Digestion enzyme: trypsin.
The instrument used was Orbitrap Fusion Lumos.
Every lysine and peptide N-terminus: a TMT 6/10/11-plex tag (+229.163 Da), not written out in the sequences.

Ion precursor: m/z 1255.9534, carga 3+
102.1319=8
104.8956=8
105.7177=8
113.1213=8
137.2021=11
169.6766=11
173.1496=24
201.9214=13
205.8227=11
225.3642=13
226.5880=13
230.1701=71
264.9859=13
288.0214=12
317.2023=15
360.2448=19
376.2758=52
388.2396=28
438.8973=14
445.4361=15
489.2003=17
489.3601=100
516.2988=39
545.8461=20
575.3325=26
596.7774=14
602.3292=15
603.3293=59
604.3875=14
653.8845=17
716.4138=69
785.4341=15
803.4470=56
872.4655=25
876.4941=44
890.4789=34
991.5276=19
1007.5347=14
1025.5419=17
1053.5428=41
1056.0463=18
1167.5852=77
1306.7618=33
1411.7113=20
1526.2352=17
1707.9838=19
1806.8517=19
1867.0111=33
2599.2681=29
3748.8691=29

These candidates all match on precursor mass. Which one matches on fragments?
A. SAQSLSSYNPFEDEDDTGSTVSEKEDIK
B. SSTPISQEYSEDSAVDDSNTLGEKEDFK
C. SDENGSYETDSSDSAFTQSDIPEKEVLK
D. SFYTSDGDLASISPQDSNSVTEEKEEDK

Answer A: SAQSLSSYNPFEDEDDTGSTVSEKEDIK.

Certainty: 99%
Peak labels: {"tag ion": 230.1701, "b1": 317.2023, "a2": 360.2448, "y1": 376.2758, "b2": 388.2396, "PFED internal": 489.2003, "y2": 489.3601, "b3": 516.2988, "y5++": 545.8461, "a4": 575.3325, "b4": 603.3293, "y3": 604.3875, "y7++": 653.8845, "b5": 716.4138, "b6-H2O": 785.4341, "b6": 803.4470, "b7-H2O": 872.4655, "y12++": 876.4941, "b7": 890.4789, "y14++": 991.5276, "a8": 1025.5419, "b8": 1053.5428, "y15++": 1056.0463, "b9": 1167.5852, "y7": 1306.7618, "b11": 1411.7113, "y13": 1867.0111, "y19": 2599.2681}